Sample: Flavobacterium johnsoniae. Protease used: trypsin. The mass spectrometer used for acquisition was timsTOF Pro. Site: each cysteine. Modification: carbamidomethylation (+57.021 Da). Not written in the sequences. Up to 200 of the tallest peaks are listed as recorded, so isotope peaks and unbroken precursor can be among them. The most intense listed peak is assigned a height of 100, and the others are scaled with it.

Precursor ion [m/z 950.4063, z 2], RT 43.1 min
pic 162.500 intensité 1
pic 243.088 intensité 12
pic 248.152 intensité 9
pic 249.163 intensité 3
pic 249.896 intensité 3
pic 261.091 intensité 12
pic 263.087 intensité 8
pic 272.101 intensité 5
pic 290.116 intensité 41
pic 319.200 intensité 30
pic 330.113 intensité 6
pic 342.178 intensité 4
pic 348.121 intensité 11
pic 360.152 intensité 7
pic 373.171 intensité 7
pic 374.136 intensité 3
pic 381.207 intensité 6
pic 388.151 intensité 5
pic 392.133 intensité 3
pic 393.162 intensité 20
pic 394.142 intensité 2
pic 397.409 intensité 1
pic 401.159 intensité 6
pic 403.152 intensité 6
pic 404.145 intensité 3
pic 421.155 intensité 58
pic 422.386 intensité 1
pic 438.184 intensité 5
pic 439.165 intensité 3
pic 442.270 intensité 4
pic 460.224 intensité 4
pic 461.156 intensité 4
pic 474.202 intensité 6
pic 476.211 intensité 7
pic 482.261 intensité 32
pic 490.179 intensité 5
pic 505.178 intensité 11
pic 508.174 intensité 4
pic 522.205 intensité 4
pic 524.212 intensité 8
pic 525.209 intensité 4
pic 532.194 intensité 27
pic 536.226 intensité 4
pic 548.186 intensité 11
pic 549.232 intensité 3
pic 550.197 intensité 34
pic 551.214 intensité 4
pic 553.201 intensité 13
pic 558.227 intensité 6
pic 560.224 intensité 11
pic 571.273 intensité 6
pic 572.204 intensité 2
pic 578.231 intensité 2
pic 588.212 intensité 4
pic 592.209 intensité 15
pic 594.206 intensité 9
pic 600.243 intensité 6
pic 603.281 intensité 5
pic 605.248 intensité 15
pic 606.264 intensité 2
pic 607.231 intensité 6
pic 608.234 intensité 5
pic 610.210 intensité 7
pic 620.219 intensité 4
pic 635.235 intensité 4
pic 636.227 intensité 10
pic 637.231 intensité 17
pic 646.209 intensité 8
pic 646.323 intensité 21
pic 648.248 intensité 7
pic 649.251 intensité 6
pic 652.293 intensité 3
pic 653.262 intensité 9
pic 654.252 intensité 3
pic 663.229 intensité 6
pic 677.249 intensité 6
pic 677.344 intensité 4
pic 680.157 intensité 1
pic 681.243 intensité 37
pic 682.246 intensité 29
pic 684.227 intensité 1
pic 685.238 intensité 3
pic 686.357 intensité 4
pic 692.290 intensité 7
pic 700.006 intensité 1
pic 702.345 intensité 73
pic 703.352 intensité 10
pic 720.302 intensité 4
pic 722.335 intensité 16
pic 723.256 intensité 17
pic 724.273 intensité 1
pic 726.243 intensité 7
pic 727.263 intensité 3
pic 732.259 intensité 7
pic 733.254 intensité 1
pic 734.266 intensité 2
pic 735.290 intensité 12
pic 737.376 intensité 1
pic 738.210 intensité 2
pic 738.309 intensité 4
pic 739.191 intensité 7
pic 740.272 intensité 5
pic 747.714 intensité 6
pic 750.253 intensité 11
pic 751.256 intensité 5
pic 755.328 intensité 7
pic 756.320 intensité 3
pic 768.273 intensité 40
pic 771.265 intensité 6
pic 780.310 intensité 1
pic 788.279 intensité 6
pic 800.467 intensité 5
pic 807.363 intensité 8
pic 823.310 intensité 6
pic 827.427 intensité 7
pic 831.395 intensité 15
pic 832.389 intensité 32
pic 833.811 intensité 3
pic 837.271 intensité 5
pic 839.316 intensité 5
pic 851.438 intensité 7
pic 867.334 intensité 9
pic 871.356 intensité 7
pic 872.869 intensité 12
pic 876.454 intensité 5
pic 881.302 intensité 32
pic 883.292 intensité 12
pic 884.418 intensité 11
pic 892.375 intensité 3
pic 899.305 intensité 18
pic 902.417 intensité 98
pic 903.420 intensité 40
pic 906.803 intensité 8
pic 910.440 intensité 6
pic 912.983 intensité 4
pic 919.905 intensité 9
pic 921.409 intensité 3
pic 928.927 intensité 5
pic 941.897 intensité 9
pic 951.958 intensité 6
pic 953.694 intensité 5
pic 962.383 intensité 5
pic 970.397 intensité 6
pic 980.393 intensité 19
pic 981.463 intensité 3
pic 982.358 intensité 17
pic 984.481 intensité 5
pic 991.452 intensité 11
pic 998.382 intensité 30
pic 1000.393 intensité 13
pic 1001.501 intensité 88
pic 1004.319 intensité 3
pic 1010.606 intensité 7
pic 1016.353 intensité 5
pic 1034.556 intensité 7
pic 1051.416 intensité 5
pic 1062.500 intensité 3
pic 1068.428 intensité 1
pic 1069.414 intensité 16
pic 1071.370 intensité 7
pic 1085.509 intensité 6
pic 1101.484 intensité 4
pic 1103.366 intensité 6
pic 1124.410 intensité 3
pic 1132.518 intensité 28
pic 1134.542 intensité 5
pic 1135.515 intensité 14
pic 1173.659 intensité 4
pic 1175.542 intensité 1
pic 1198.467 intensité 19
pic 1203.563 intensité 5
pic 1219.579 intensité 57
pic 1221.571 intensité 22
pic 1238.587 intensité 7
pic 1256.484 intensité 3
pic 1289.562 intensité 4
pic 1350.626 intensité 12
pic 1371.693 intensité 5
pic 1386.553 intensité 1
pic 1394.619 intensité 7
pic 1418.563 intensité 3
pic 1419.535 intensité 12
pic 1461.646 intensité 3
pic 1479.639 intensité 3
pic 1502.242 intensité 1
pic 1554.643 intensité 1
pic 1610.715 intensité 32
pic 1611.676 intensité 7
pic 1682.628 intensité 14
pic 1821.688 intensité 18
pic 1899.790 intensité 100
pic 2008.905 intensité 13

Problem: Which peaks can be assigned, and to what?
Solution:
* 261.091 = internal-ME
* 263.087 = internal-MM
* 272.101 = b3-H2O
* 290.116 = b3
* 319.200 = y3
* 330.113 = internal-EMS-H2O
* 348.121 = internal-EMS
* 392.133 = internal-MME
* 393.162 = a4
* 403.152 = b4-H2O
* 421.155 = b4
* 482.261 = y4
* 522.205 = a5
* 532.194 = b5-H2O
* 550.197 = b5
* 663.229 = b6-H2O
* 681.243 = b6
* 682.246 = b6 iso1
* 702.345 = y6
* 703.352 = y6 iso1
* 750.253 = b7-H2O
* 751.256 = b7-H2O iso1
* 768.273 = b7
* 831.395 = y7
* 871.356 = y15++
* 881.302 = b8-H2O
* 884.418 = y8-H2O
* 899.305 = b8
* 902.417 = y8
* 903.420 = y8 iso1
* 941.897 = precursor-NH3++
* 984.481 = y9-NH3
* 998.382 = b9
* 1001.501 = y9
* 1051.416 = b10-H2O
* 1069.414 = b10
* 1132.518 = y10
* 1198.467 = b11
* 1219.579 = y11
* 1350.626 = y12
* 1418.563 = b13
* 1461.646 = y13-H2O
* 1479.639 = y13
* 1610.715 = y14
* 1899.790 = precursor

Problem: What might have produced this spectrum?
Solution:
#1 SAMMEMSMVAEGYYATK - 0.99

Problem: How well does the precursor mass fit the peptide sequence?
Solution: The deviation from the calculated m/z of 950.4034 is +3.0 ppm.

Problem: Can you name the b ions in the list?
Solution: b3, b4, b5, b6, b7, b8, b9, b10, b11 and b13.